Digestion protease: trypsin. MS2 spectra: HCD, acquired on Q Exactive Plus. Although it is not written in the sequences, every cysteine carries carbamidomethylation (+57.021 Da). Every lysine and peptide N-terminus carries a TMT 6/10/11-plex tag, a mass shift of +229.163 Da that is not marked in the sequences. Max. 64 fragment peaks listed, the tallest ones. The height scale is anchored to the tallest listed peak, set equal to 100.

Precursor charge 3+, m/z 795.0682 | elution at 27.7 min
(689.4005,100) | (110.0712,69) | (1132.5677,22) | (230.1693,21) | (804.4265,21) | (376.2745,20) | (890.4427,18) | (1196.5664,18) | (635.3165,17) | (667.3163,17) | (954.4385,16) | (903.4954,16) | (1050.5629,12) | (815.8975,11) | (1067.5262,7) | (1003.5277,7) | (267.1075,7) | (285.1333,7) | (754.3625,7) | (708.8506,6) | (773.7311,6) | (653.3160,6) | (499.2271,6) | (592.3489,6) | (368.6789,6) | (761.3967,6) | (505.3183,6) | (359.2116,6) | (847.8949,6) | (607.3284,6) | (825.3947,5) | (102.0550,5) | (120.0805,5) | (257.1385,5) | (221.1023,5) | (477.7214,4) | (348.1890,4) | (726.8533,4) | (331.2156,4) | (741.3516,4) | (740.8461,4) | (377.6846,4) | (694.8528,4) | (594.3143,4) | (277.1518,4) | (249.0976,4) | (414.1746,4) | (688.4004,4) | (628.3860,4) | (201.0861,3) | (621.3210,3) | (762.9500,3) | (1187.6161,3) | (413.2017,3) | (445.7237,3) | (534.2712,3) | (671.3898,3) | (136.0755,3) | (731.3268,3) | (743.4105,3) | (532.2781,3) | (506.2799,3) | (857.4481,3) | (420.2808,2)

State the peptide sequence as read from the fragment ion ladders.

The precursor's neutral mass is 2382.183 Da, given m/z 795.0682 and charge 3+.

Stepping through the y ions from the C-terminus, beginning from water plus a proton (19.018):
y1 376.2745: +357.2567 = K(+229.16)
y2 505.3183: +129.0438 = E
y3 592.3489: +87.0306 = S
y4 689.4005: +97.0516 = P
y5 804.4265: +115.0260 = D
y6 903.4954: +99.0689 = V
y7 1050.5629: +147.0675 = F
y8 1187.6161: +137.0532 = H
Interval from the last y ion to the full peptide (MH+): 1195.57 = an unassigned stretch

We read the b series from the N-terminus, starting from a proton (1.007):
b1 359.2116: +358.2043 = E with the terminal +229.16
b2 506.2799: +147.0683 = F
b3 607.3284: +101.0485 = T
b4 754.3625: +147.0341 = M(+15.99)
b5 825.3947: +71.0322 = A
b6 954.4385: +129.0438 = E
b7 1067.5262: +113.0877 = L/I
b8 1196.5664: +129.0402 = E

The assignment is EFTM(+15.99)AEIEHFVDPSEK, and calculation gives its mass as 2382.182 Da. Telling L from I takes more than these masses.

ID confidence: confident, 99%
Marked peaks: imm(E) = 102.0550 | imm(H) = 110.0712 | imm(F) = 120.0805 | internal AE = 201.0861 | tag ion = 230.1693 | internal EH-H2O = 249.0976 | internal HF-CO = 257.1385 | internal EH = 267.1075 | internal HF = 285.1333 | a1 = 331.2156 | b1 = 359.2116 | y1 = 376.2745 | internal EHF = 414.1746 | internal HFVD = 499.2271 | y2 = 505.3183 | b2 = 506.2799 | y3 = 592.3489 | y8 2+ = 594.3143 | b3 = 607.3284 | b9 2+ = 667.3163 | y4-H2O = 671.3898 | y4 = 689.4005 | b10 2+ = 740.8461 | b10 2+ isotope = 741.3516 | b4 = 754.3625 | b5-CH4SO = 761.3967 | prec-CH4SO 3+ = 773.7311 | y5 = 804.4265 | b5 = 825.3947 | b12 2+ = 847.8949 | b6-CH4SO = 890.4427 | y6 = 903.4954 | b6 = 954.4385 | b7-CH4SO = 1003.5277 | y7 = 1050.5629 | b7 = 1067.5262 | b8-CH4SO = 1132.5677 | y8 = 1187.6161 | b8 = 1196.5664